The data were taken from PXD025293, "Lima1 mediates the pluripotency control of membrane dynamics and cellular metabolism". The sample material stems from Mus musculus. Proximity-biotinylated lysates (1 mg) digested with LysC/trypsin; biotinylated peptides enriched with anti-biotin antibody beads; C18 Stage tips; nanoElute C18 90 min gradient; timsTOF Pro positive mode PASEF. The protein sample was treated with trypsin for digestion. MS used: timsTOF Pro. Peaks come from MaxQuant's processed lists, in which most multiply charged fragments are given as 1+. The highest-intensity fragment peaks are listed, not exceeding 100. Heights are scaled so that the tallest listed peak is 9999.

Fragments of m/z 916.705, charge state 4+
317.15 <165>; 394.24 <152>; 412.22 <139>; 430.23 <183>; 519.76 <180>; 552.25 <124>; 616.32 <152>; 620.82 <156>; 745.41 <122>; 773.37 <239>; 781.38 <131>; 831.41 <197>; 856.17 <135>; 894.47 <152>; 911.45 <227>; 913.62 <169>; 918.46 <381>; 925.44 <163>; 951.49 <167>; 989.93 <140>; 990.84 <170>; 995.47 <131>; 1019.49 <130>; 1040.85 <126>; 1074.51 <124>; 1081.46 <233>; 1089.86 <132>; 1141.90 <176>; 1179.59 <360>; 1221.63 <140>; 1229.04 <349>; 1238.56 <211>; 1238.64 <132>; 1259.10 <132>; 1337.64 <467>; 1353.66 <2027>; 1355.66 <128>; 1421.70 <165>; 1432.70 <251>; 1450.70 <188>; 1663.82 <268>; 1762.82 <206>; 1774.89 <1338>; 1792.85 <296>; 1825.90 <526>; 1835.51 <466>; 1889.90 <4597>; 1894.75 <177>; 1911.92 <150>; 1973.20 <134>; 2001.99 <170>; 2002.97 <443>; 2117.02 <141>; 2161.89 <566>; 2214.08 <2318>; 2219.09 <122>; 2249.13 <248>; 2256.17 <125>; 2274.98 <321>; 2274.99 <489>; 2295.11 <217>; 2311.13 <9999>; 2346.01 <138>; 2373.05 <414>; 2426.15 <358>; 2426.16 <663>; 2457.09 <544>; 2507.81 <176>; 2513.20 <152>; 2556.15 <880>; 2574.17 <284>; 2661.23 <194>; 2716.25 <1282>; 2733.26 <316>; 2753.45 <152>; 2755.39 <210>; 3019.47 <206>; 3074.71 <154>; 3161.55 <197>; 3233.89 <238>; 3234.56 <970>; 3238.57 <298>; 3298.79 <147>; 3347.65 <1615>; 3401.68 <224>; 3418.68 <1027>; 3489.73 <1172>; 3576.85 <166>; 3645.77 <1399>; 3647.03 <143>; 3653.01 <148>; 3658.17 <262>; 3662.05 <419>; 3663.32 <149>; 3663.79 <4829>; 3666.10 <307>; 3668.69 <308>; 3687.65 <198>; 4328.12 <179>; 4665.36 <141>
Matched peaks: 2311.13 -> y20, 3663.79 -> p, 1889.90 -> y16, 2214.08 -> y19, 1353.66 -> b14, 3347.65 -> y30, 1774.89 -> b18, 3489.73 -> y32, 3418.68 -> y31, 3234.56 -> y29, 2426.16 -> y21, 1825.90 -> y16-64, 2002.97 -> y17, 1792.85 -> y15, 1432.70 -> b15-18, 2249.13 -> b23-17, 3401.68 -> y31-17, 831.41 -> b17^2+, 1450.70 -> b15, 430.23 -> b5, 519.76 -> b11^2+, 951.49 -> b10, 317.15 -> b4, 894.47 -> b9, 2513.20 -> y22, 2117.02 -> y18, 412.22 -> b5-18, 1238.64 -> b13, 781.38 -> b8
Likeliest peptide: SSAALDVHIGSLSDPPNIPGLSHFC[+57.0215]EHM[+15.9949]LFLGTK
Certainty: 90%
Modifications: carbamidomethylation on C25 and oxidation on M28 | Molecular formula: C162H251N43O50S2 | Calculated monoisotopic mass: 3662.7861 Da | Bonds covered: 16 of 33 | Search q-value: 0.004 | Protein: Insulin-degrading enzyme (Ide, Q9JHR7) | Protein's organism: Mus musculus | Measured neutral mass: 3662.791 Da